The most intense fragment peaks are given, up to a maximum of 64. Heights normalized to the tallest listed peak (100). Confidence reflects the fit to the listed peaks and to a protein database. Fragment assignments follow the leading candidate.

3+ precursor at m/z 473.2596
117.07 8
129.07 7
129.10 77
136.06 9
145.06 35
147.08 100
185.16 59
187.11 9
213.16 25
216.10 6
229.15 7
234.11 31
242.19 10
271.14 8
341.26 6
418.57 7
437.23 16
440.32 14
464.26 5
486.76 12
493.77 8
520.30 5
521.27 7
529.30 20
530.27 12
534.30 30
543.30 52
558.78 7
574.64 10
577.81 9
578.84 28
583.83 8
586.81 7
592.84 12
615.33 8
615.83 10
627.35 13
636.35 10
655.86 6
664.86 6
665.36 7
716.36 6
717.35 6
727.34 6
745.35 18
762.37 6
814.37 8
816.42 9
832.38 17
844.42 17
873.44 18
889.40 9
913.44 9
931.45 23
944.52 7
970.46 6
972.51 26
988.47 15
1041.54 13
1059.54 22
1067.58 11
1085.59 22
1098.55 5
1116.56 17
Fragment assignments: 117.07 int(SG-28) | 129.07 y2-18 | 145.06 int(SG) | 147.08 y2 | 185.16 a2 | 187.11 int(VS) | 213.16 b2 | 216.10 y3-18 | 234.11 y3 | 242.19 int(LK) | 341.26 b3 | 440.32 b4 | 534.30 b10-18^2 | 543.30 b10^2 | 583.83 b11-18^2 | 592.84 b11^2 | 627.35 b12-18^2 | 636.35 b12^2 | 655.86 b13-18^2 | 664.86 b13^2 | 665.36 b13^2 M+1 | 745.35 y8-17 | 762.37 y8 | 832.38 y9-17 | 1067.58 b10-18 | 1085.59 b10
Best match: VLKVESRDGTVSGA, firm
Modified residues: none
Error: -0.2 ppm
Matched intensity: 52%
Backbone bonds with an ion: 8 of 13
Organism: Homo sapiens
Observed mass: 1416.757 Da
Stretches of unproven order: V1-L2, E5-S6, R7-T10

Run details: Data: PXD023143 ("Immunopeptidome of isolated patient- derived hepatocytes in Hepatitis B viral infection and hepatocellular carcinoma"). The material is from Homo sapiens. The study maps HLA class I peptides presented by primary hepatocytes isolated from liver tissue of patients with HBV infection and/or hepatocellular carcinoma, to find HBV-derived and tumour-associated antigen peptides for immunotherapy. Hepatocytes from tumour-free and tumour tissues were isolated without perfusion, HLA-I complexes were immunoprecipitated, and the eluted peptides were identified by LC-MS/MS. Recorded for this sample: extract: HLA-I bound peptides (immunoprecipitation). The experiment did not involve protease digestion of the sample. For these measurements the instrument was Orbitrap Fusion Lumos and fragmentation was done by HCD.